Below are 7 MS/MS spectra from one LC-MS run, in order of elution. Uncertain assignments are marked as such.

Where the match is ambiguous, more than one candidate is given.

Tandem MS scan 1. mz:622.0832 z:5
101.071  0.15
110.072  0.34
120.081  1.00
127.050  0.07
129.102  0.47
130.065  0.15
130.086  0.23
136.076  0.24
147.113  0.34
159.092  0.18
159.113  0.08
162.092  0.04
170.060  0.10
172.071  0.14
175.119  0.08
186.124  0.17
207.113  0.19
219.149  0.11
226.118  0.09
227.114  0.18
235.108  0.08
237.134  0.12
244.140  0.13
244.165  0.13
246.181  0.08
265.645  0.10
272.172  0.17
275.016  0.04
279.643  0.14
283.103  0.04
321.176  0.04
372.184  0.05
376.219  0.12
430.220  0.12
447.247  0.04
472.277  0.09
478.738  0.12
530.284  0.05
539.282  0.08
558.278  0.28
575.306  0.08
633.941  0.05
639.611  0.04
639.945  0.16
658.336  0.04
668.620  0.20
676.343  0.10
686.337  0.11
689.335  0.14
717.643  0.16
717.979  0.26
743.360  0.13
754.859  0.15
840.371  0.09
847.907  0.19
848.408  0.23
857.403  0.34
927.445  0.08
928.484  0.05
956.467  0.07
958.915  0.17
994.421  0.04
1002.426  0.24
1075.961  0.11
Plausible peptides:
1) SRWQQGNVFSC[+119.0041]SVMHEALHNHYTQK [tentative, 40%]
Ions assigned:
101.071  0.15 = imm. Q
110.072  0.34 = imm. H
120.081  1.00 = imm. F
127.050  0.07 = n/a
129.102  0.47 = y(1)-H2O
130.065  0.15 = n/a
130.086  0.23 = y(1)-NH3
136.076  0.24 = imm. Y
147.113  0.34 = y(1)
159.092  0.18 = imm. W
159.113  0.08 = n/a
162.092  0.04 = n/a
170.060  0.10 = n/a
172.071  0.14 = internal GN
175.119  0.08 = n/a
186.124  0.17 = n/a
207.113  0.19 = internal FS-CO
219.149  0.11 = n/a
226.118  0.09 = y(5)+++
227.114  0.18 = b(2)-NH3
235.108  0.08 = internal FS
237.134  0.12 = n/a
244.140  0.13 = b(2)
244.165  0.13 = n/a
246.181  0.08 = n/a
265.645  0.10 = n/a
272.172  0.17 = n/a
275.016  0.04 = n/a
279.643  0.14 = b(4)++
283.103  0.04 = n/a
321.176  0.04 = n/a
372.184  0.05 = b(6)++
376.219  0.12 = y(3)
430.220  0.12 = b(3)
447.247  0.04 = n/a
472.277  0.09 = n/a
478.738  0.12 = b(8)++
530.284  0.05 = a(4)
539.282  0.08 = y(4)
558.278  0.28 = b(4)
575.306  0.08 = n/a
633.941  0.05 = n/a
639.611  0.04 = y(15)+++
639.945  0.16 = n/a
658.336  0.04 = y(5)-H2O
668.620  0.20 = y(16)+++
676.343  0.10 = y(5)
686.337  0.11 = b(5)
689.335  0.14 = y(11)++
717.643  0.16 = y(17)+++
717.979  0.26 = y(17)+++ isotope
743.360  0.13 = b(6)
754.859  0.15 = y(12)++
840.371  0.09 = b(7)-NH3
847.907  0.19 = y(14)++
848.408  0.23 = y(14)++ isotope
857.403  0.34 = b(7)
927.445  0.08 = y(7)
928.484  0.05 = n/a
956.467  0.07 = b(8)
958.915  0.17 = y(15)++
994.421  0.04 = n/a
1002.426  0.24 = y(16)++
1075.961  0.11 = y(17)++

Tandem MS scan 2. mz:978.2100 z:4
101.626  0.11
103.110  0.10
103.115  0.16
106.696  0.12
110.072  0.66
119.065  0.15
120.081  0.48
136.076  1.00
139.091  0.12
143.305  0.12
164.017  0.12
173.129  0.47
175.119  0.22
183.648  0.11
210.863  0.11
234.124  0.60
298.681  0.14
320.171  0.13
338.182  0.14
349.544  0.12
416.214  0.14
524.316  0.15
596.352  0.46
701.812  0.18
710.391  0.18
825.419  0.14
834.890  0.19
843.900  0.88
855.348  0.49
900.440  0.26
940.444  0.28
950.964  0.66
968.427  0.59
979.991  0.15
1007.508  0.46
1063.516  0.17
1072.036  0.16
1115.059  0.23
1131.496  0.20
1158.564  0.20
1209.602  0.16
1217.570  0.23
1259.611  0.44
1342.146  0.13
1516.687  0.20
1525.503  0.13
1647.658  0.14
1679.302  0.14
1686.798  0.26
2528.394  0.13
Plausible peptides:
1) NFPPSQDASGDLYTTSSQLTLP[+15.9949]ATQCPDGKSVTCHVK [speculative, 10%]
2) NFPPSQDASGDLYTTSSQLTLPATQCP[+15.9949]DGKSVTCHVK [speculative, 10%]
3) NFPPSQDASGDLYTTSSQLTLPATQCPDGKSVTCH[+15.9949]VK [speculative, 5%]
Too few site-determining ions to place the modification firmly.
Ions assigned, taking the likeliest candidate:
101.626  0.11 = n/a
103.110  0.10 = n/a
103.115  0.16 = n/a
106.696  0.12 = n/a
110.072  0.66 = imm. H
119.065  0.15 = n/a
120.081  0.48 = imm. F
136.076  1.00 = imm. Y
139.091  0.12 = n/a
143.305  0.12 = n/a
164.017  0.12 = n/a
173.129  0.47 = n/a
175.119  0.22 = n/a
183.648  0.11 = n/a
210.863  0.11 = n/a
234.124  0.60 = a(2)
298.681  0.14 = n/a
320.171  0.13 = y(9)+++
338.182  0.14 = n/a
349.544  0.12 = n/a
416.214  0.14 = internal SSQL
524.316  0.15 = n/a
596.352  0.46 = n/a
701.812  0.18 = n/a
710.391  0.18 = n/a
825.419  0.14 = n/a
834.890  0.19 = y(16)-H2O++
843.900  0.88 = y(16)++
855.348  0.49 = n/a
900.440  0.26 = y(17)++
940.444  0.28 = n/a
950.964  0.66 = y(18)++
968.427  0.59 = n/a
979.991  0.15 = n/a
1007.508  0.46 = y(19)++
1063.516  0.17 = n/a
1072.036  0.16 = n/a
1115.059  0.23 = y(21)++
1131.496  0.20 = n/a
1158.564  0.20 = y(22)++
1209.602  0.16 = n/a
1217.570  0.23 = n/a
1259.611  0.44 = y(24)++
1342.146  0.13 = n/a
1516.687  0.20 = n/a
1525.503  0.13 = n/a
1647.658  0.14 = n/a
1679.302  0.14 = n/a
1686.798  0.26 = y(16)
2528.394  0.13 = n/a

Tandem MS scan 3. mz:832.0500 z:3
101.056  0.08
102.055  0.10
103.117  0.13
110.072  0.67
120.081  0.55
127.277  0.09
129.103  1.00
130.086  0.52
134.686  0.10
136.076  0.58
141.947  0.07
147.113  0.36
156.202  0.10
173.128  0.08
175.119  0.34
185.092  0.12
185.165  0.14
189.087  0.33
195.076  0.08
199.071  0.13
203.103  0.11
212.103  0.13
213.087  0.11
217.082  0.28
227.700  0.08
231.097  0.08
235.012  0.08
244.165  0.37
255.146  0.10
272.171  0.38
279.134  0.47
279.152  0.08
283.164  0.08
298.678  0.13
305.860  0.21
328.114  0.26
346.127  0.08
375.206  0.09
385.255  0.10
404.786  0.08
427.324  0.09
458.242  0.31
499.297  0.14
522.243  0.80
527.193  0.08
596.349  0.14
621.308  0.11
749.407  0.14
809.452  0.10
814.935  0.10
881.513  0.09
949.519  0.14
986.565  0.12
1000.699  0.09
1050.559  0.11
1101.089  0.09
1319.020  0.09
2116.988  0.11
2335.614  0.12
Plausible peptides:
1) DTEEEDFHVDQVTTVKVPM[+15.9949]MK [speculative, 20%]
2) DTEEEDFHVDQVTTVKVPMM[+15.9949]K [speculative, 20%]
Too few site-determining ions to place the modification firmly.
Ions assigned, taking the likeliest candidate:
101.056  0.08 = n/a
102.055  0.10 = imm. E
103.117  0.13 = n/a
110.072  0.67 = imm. H
120.081  0.55 = imm. F
127.277  0.09 = n/a
129.103  1.00 = y(1)-H2O
130.086  0.52 = y(1)-NH3
134.686  0.10 = n/a
136.076  0.58 = n/a
141.947  0.07 = n/a
147.113  0.36 = y(1)
156.202  0.10 = n/a
173.128  0.08 = n/a
175.119  0.34 = n/a
185.092  0.12 = n/a
185.165  0.14 = n/a
189.087  0.33 = a(2)
195.076  0.08 = n/a
199.071  0.13 = b(2)-H2O
203.103  0.11 = n/a
212.103  0.13 = n/a
213.087  0.11 = n/a
217.082  0.28 = b(2)
227.700  0.08 = n/a
231.097  0.08 = n/a
235.012  0.08 = n/a
244.165  0.37 = n/a
255.146  0.10 = n/a
272.171  0.38 = n/a
279.134  0.47 = n/a
279.152  0.08 = n/a
283.164  0.08 = n/a
298.678  0.13 = n/a
305.860  0.21 = n/a
328.114  0.26 = b(3)-H2O
346.127  0.08 = b(3)
375.206  0.09 = y(6)++
385.255  0.10 = n/a
404.786  0.08 = n/a
427.324  0.09 = n/a
458.242  0.31 = y(4)-CH4SO
499.297  0.14 = n/a
522.243  0.80 = y(4)
527.193  0.08 = n/a
596.349  0.14 = n/a
621.308  0.11 = y(5)
749.407  0.14 = y(6)
809.452  0.10 = n/a
814.935  0.10 = y(14)++
881.513  0.09 = n/a
949.519  0.14 = y(8)
986.565  0.12 = y(9)-CH4SO
1000.699  0.09 = n/a
1050.559  0.11 = y(9)
1101.089  0.09 = n/a
1319.020  0.09 = n/a
2116.988  0.11 = n/a
2335.614  0.12 = n/a

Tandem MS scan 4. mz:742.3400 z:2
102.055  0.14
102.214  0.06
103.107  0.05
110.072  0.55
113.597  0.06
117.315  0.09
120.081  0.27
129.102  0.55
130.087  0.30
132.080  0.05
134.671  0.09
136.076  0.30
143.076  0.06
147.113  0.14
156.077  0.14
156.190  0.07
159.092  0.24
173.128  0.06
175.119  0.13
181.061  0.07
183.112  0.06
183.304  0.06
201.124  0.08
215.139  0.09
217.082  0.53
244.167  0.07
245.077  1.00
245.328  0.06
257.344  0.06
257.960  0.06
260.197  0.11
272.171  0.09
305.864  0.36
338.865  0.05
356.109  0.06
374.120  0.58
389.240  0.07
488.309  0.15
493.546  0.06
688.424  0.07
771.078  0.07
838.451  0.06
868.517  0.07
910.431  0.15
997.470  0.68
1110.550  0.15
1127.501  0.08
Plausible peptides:
1) DEELSC[+119.0041]TVVELK [tentative, 40%]
Ions assigned:
102.055  0.14 = imm. E
102.214  0.06 = n/a
103.107  0.05 = n/a
110.072  0.55 = n/a
113.597  0.06 = n/a
117.315  0.09 = n/a
120.081  0.27 = n/a
129.102  0.55 = y(1)-H2O
130.087  0.30 = y(1)-NH3
132.080  0.05 = n/a
134.671  0.09 = n/a
136.076  0.30 = n/a
143.076  0.06 = n/a
147.113  0.14 = y(1)
156.077  0.14 = n/a
156.190  0.07 = n/a
159.092  0.24 = n/a
173.128  0.06 = internal LS-CO
175.119  0.13 = n/a
181.061  0.07 = n/a
183.112  0.06 = internal LS-H2O
183.304  0.06 = n/a
201.124  0.08 = internal LS
215.139  0.09 = n/a
217.082  0.53 = a(2)
244.167  0.07 = n/a
245.077  1.00 = b(2)
245.328  0.06 = n/a
257.344  0.06 = n/a
257.960  0.06 = n/a
260.197  0.11 = y(2)
272.171  0.09 = n/a
305.864  0.36 = n/a
338.865  0.05 = n/a
356.109  0.06 = b(3)-H2O
374.120  0.58 = b(3)
389.240  0.07 = y(3)
488.309  0.15 = y(4)
493.546  0.06 = n/a
688.424  0.07 = y(6)
771.078  0.07 = n/a
838.451  0.06 = n/a
868.517  0.07 = n/a
910.431  0.15 = y(7)
997.470  0.68 = y(8)
1110.550  0.15 = y(9)
1127.501  0.08 = n/a

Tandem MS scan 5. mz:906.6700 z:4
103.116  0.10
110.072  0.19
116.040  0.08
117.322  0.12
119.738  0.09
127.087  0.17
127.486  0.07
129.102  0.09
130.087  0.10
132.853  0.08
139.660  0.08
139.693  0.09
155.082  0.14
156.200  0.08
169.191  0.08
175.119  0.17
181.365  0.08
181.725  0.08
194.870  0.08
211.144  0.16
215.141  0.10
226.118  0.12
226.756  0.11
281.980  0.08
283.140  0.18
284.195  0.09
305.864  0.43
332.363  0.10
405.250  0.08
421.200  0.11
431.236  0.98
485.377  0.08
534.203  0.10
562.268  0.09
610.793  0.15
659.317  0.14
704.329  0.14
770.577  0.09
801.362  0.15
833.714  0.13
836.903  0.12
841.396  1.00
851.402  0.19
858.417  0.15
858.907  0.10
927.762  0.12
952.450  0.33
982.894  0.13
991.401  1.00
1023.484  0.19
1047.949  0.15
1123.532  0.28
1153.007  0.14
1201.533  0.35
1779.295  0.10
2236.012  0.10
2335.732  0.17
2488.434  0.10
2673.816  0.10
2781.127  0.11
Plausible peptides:
1) DHSHGPPLPQGPPPLLPMSCSSCQHATFGTN[+0.9840]GAQR [good, 90%]
Organism: Homo sapiens
Ions assigned:
103.116  0.10 = n/a
110.072  0.19 = imm. H
116.040  0.08 = n/a
117.322  0.12 = n/a
119.738  0.09 = n/a
127.087  0.17 = n/a
127.486  0.07 = n/a
129.102  0.09 = n/a
130.087  0.10 = n/a
132.853  0.08 = n/a
139.660  0.08 = n/a
139.693  0.09 = n/a
155.082  0.14 = n/a
156.200  0.08 = n/a
169.191  0.08 = n/a
175.119  0.17 = y(1)
181.365  0.08 = n/a
181.725  0.08 = n/a
194.870  0.08 = n/a
211.144  0.16 = n/a
215.141  0.10 = n/a
226.118  0.12 = n/a
226.756  0.11 = n/a
281.980  0.08 = n/a
283.140  0.18 = internal PQG
284.195  0.09 = n/a
305.864  0.43 = n/a
332.363  0.10 = n/a
405.250  0.08 = internal PPLP
421.200  0.11 = b(8)++
431.236  0.98 = y(4)
485.377  0.08 = n/a
534.203  0.10 = b(5)
562.268  0.09 = b(11)++
610.793  0.15 = b(12)++
659.317  0.14 = b(13)++
704.329  0.14 = y(7)
770.577  0.09 = n/a
801.362  0.15 = n/a
833.714  0.13 = n/a
836.903  0.12 = n/a
841.396  1.00 = b(8)
851.402  0.19 = y(8)
858.417  0.15 = n/a
858.907  0.10 = n/a
927.762  0.12 = n/a
952.450  0.33 = y(9)
982.894  0.13 = n/a
991.401  1.00 = n/a
1023.484  0.19 = y(10)
1047.949  0.15 = n/a
1123.532  0.28 = b(11)
1153.007  0.14 = n/a
1201.533  0.35 = n/a
1779.295  0.10 = n/a
2236.012  0.10 = n/a
2335.732  0.17 = n/a
2488.434  0.10 = n/a
2673.816  0.10 = n/a
2781.127  0.11 = n/a

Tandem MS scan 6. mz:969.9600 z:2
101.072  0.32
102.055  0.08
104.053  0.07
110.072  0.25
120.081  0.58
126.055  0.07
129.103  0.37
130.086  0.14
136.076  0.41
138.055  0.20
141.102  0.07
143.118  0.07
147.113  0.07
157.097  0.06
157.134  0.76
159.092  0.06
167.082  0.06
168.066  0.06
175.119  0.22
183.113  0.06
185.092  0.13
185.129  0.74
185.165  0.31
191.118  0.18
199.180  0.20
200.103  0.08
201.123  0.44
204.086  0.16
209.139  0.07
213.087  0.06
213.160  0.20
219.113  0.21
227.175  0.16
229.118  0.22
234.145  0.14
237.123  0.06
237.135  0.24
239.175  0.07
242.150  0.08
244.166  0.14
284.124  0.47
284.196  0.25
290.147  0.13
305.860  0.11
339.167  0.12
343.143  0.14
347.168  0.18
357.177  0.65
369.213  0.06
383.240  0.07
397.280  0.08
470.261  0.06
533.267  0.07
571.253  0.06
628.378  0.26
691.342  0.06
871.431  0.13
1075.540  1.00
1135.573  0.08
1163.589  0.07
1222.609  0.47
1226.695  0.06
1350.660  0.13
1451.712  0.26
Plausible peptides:
1) DIQMTQTTSS[+27.9949]LSASLGDR [speculative, 5%]
2) DIQMTQTTSSLS[+27.9949]ASLGDR [speculative, 5%]
3) DIQMTQTTS[+27.9949]SLSASLGDR [speculative, 5%]
4) DIQMTQTTSSLSAS[+27.9949]LGDR [speculative, 5%]
Too few site-determining ions to place the modification firmly.
Ions assigned, taking the likeliest candidate:
101.072  0.32 = imm. Q
102.055  0.08 = n/a
104.053  0.07 = imm. M
110.072  0.25 = n/a
120.081  0.58 = n/a
126.055  0.07 = n/a
129.103  0.37 = n/a
130.086  0.14 = n/a
136.076  0.41 = n/a
138.055  0.20 = n/a
141.102  0.07 = n/a
143.118  0.07 = n/a
147.113  0.07 = n/a
157.097  0.06 = n/a
157.134  0.76 = n/a
159.092  0.06 = n/a
167.082  0.06 = n/a
168.066  0.06 = n/a
175.119  0.22 = y(1)
183.113  0.06 = n/a
185.092  0.13 = n/a
185.129  0.74 = n/a
185.165  0.31 = n/a
191.118  0.18 = n/a
199.180  0.20 = n/a
200.103  0.08 = n/a
201.123  0.44 = a(2)
204.086  0.16 = n/a
209.139  0.07 = n/a
213.087  0.06 = n/a
213.160  0.20 = n/a
219.113  0.21 = n/a
227.175  0.16 = n/a
229.118  0.22 = b(2)
234.145  0.14 = n/a
237.123  0.06 = n/a
237.135  0.24 = n/a
239.175  0.07 = n/a
242.150  0.08 = n/a
244.166  0.14 = n/a
284.124  0.47 = n/a
284.196  0.25 = n/a
290.147  0.13 = y(2)
305.860  0.11 = n/a
339.167  0.12 = b(3)-H2O
343.143  0.14 = n/a
347.168  0.18 = y(3)
357.177  0.65 = b(3)
369.213  0.06 = n/a
383.240  0.07 = n/a
397.280  0.08 = n/a
470.261  0.06 = n/a
533.267  0.07 = n/a
571.253  0.06 = b(5)-H2O
628.378  0.26 = n/a
691.342  0.06 = n/a
871.431  0.13 = n/a
1075.540  1.00 = n/a
1135.573  0.08 = n/a
1163.589  0.07 = n/a
1222.609  0.47 = y(12)
1226.695  0.06 = n/a
1350.660  0.13 = y(13)
1451.712  0.26 = y(14)

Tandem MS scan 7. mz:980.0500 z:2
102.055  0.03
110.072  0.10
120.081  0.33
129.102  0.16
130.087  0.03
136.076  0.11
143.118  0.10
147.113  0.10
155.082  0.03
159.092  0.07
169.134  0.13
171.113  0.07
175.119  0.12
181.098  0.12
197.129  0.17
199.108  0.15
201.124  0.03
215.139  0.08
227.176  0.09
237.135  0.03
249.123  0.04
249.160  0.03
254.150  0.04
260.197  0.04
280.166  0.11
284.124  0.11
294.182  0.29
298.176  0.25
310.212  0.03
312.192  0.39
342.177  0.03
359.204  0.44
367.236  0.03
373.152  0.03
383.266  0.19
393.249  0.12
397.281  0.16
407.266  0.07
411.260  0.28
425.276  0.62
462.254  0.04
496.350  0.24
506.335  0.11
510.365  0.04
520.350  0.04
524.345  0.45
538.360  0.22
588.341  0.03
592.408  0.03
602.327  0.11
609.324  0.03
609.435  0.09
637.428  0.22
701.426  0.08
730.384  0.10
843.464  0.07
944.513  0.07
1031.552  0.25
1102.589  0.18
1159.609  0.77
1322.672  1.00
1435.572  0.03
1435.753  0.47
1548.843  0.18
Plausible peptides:
1) APKLLIYAASSLQSGVPSR at M+1 [firm, 99%]
Modified residues: none
Elemental formula: C88H148N24O26
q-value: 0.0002
Ions assigned:
102.055  0.03 = n/a
110.072  0.10 = n/a
120.081  0.33 = n/a
129.102  0.16 = n/a
130.087  0.03 = n/a
136.076  0.11 = imm. Y
143.118  0.10 = n/a
147.113  0.10 = n/a
155.082  0.03 = n/a
159.092  0.07 = n/a
169.134  0.13 = n/a
171.113  0.07 = n/a
175.119  0.12 = y(1)
181.098  0.12 = n/a
197.129  0.17 = n/a
199.108  0.15 = n/a
201.124  0.03 = n/a
215.139  0.08 = n/a
227.176  0.09 = n/a
237.135  0.03 = n/a
249.123  0.04 = n/a
249.160  0.03 = n/a
254.150  0.04 = internal GVP
260.197  0.04 = n/a
280.166  0.11 = b(3)-NH3
284.124  0.11 = n/a
294.182  0.29 = n/a
298.176  0.25 = n/a
310.212  0.03 = n/a
312.192  0.39 = n/a
342.177  0.03 = y(3)-NH3
359.204  0.44 = y(3)
367.236  0.03 = n/a
373.152  0.03 = n/a
383.266  0.19 = n/a
393.249  0.12 = b(4)-NH3
397.281  0.16 = n/a
407.266  0.07 = n/a
411.260  0.28 = n/a
425.276  0.62 = n/a
462.254  0.04 = n/a
496.350  0.24 = n/a
506.335  0.11 = b(5)-NH3
510.365  0.04 = n/a
520.350  0.04 = n/a
524.345  0.45 = n/a
538.360  0.22 = n/a
588.341  0.03 = n/a
592.408  0.03 = n/a
602.327  0.11 = y(6)
609.324  0.03 = n/a
609.435  0.09 = n/a
637.428  0.22 = n/a
701.426  0.08 = n/a
730.384  0.10 = y(7)
843.464  0.07 = y(8)
944.513  0.07 = n/a
1031.552  0.25 = n/a
1102.589  0.18 = n/a
1159.609  0.77 = y(12)
1322.672  1.00 = y(13)
1435.572  0.03 = n/a
1435.753  0.47 = y(14)
1548.843  0.18 = y(15)

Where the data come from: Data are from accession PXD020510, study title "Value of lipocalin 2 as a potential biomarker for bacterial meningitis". Sample organism: Homo sapiens. The sample: material: cerebrospinal fluid. Protease: trypsin. The instrument in this experiment was Q Exactive HF.